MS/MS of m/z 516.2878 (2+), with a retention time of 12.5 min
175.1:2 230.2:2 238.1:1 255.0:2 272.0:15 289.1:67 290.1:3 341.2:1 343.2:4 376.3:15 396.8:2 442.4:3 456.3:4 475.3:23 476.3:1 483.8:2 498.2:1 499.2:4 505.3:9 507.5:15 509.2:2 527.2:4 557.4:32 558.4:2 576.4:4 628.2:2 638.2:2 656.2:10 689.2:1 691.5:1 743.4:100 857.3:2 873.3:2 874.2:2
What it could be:
1. (+229.16)-LVDADNR (prob. 98%)
Chemical formula: C40[13C]4H75N12[15N]O15
Assigned peaks: 743.4 b5, 289.1 y2, 557.4 b3, 475.3 y4, 272.0 y2-NH3, 507.5 precursor-H2O++, 343.2 b1, 442.4 b2, 857.3 b6, 175.1 y1, 558.4 b3 13C, 476.3 y4 13C

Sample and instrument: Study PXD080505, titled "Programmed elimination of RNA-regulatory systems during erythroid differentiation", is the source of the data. The study's record names Homo sapiens and Mus musculus. Experimental condition: material: sorted blood reticulocytes; method: TMT multiplexed, SPS-MS3 with FAIMS; fraction: BPRP fraction 10. The proteins underwent trypsin digestion. Note that fragmentation was by CID. Fragment masses are of low resolution, good to about 0.5 m/z.